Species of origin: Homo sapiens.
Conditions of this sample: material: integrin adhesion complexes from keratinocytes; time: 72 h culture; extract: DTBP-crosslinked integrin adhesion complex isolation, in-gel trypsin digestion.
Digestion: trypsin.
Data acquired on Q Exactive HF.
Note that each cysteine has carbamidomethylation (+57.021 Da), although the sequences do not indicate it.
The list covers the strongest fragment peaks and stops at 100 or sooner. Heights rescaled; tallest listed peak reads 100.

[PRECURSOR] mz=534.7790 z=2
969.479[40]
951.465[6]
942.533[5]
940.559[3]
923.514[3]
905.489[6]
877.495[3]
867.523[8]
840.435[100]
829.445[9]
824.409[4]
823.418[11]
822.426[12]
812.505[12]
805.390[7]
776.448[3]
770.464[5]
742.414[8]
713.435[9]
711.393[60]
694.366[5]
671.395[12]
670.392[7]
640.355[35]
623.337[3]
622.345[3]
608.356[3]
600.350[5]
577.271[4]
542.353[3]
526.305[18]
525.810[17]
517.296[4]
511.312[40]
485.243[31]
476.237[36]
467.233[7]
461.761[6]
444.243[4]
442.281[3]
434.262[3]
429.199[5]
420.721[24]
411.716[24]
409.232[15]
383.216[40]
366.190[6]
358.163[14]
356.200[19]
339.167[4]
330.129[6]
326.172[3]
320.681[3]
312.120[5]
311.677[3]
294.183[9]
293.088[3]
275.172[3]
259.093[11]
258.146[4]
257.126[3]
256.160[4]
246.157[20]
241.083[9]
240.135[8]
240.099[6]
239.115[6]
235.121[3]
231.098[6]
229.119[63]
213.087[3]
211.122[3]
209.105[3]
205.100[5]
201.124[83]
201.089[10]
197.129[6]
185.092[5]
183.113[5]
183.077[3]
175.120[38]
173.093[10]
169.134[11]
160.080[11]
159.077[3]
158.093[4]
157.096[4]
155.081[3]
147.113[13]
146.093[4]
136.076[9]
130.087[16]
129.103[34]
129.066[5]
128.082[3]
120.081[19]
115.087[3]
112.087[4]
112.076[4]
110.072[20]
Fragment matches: y1 +R (175.120), y2 +A (246.157), y3 +H (383.216), y4 +K (511.312), y4^2 (256.160), y5 +E (640.355), y5^2 (320.681), y6 +A (711.393), y6^2 (356.200), y7 +E (840.435), y7^2 (420.721), y8 +E (969.479), y8^2 (485.243), b2 +VE (229.119), b3 +E (358.163), b4 +A (429.199), y1-17 (158.093), y3-17 (366.190), y5-18 (622.345), y5-18^2 (311.677), y6-17 (694.366), y7-18 (822.426), y7-18^2 (411.716), y8-18 (951.465), y8-18^2 (476.237), b7-18 (805.390), a2 (201.124), int(EA-28) (173.093), int(EA-18) (183.077), int(EA) (201.089), int(HA) (209.105), int(EE-28) (231.098), int(EK-18) (240.135), int(EE-18) (241.083), int(EK) (258.146), int(EE) (259.093), int(EEA-18) (312.120), int(EEA) (330.129), imm. H (110.072), imm. R-17 (112.087)
Candidate: VEEAEKHAR [99%]
Share of listed intensity explained: 66% | Bonds covered: 8 of 8 | Protein: Laminin subunit alpha-3 (LAMA3, Q16787) | Position in protein: 2139-2147 | Peptide ends: one end was not made by the enzyme